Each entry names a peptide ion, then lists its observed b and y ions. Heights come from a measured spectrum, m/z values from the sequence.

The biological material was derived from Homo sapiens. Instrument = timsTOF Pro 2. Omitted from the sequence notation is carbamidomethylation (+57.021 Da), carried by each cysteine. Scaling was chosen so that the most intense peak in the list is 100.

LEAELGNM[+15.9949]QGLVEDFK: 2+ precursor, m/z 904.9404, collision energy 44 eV
243.134 43 b2
409.208 44 y3
443.214 27 b4
538.251 29 y4
637.319 19 y5
750.403 33 y6
807.425 100 y7
935.483 47 y8
1253.583 33 y11
1271.630 45 b12
1400.673 38 b13

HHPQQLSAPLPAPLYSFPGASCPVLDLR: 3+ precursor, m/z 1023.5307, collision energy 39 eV
288.203 96 y2
308.195 5 y5++
450.228 78 b8++
592.808 75 y11++
603.823 67 b11++
639.341 78 b12++
666.342 65 y12++
687.867 82 b13++
709.858 25 y13++
712.435 100 y6
741.379 24 b6
744.410 96 b14++
825.941 64 b15++
828.411 36 b7
869.457 86 b16++
872.466 51 y7
896.459 65 y16++
899.448 68 b8
942.991 82 b17++
959.498 42 y8
980.503 87 y18++
1085.572 47 y20++
1087.556 33 y10
1109.585 43 b10
1184.609 22 y11
1277.675 33 b12
1331.678 25 y12
1418.710 31 y13

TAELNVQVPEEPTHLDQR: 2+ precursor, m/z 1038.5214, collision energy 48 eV
302.135 100 b3
303.178 82 y2
415.219 73 b4
529.262 62 b5
628.330 49 b6
668.347 41 y5
756.389 71 b7
769.395 49 y6
855.457 52 b8
866.448 78 y7
995.490 40 y8
1221.586 52 y10
1320.654 59 y11
1448.713 33 y12

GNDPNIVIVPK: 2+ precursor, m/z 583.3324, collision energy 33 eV
244.166 35 y2
287.099 100 b3
343.234 31 y3
456.318 31 y4
555.386 38 y5
611.278 27 b6
668.471 40 y6
710.347 32 b7
782.513 10 y7
823.431 15 b8
879.566 35 y8
994.593 29 y9

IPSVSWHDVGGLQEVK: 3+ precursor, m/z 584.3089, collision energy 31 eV
375.224 32 y3
461.725 60 b8++
568.280 100 b11++
634.325 72 y11++
670.356 27 b6
673.388 14 y6
677.841 13 y12++
727.375 23 y13++
730.409 32 y7
770.891 62 y14++
819.418 50 y15++
829.478 61 y8
944.505 100 y9
1081.564 19 y10

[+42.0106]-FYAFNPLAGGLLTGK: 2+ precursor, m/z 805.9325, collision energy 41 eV
531.350 81 y5
571.255 40 b4
588.372 66 y6
645.393 92 y7
685.298 100 b5
716.430 49 y8
829.514 45 y9
895.435 71 b7
926.567 58 y10
1040.610 59 y11
1187.678 71 y12